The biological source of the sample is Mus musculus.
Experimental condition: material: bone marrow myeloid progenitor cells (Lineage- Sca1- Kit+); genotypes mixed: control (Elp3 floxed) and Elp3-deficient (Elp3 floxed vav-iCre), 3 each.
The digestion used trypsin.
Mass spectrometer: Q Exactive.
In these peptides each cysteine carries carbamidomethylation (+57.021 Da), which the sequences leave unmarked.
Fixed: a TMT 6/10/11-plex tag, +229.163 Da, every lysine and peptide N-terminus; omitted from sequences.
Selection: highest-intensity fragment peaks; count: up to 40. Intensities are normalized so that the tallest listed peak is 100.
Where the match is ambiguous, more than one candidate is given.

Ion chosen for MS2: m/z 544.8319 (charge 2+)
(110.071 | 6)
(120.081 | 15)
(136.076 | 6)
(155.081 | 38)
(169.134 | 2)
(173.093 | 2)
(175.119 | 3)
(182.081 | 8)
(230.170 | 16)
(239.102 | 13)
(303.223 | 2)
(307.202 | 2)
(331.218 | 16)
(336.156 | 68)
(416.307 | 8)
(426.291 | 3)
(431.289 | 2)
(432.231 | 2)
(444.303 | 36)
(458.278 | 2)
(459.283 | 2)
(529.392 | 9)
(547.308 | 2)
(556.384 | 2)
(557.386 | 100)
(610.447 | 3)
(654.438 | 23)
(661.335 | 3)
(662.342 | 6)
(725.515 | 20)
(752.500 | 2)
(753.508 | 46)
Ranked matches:
1) TLLPVPGY: firm, 99%
Modified residues: only the fixed ones; Calculated mass: 1087.6480 Da; Explained intensity: 88%; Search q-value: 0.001; Taxon: Mus musculus; Measured neutral mass: 1087.649 Da; Cleavage: one end was not made by the enzyme; Stretches of unproven order: none
Peak labels: b3 = 557.386, y3 = 336.156, b5 = 753.508, PG internal = 155.081, b2 = 444.303, b4 = 654.438, a5 = 725.515, intact tag = 230.170, b1 = 331.218, y2 = 239.102, a3 = 529.392, a2 = 416.307, y1 = 182.081, Imm-Y = 136.076, b2-H2O = 426.291, a1 = 303.223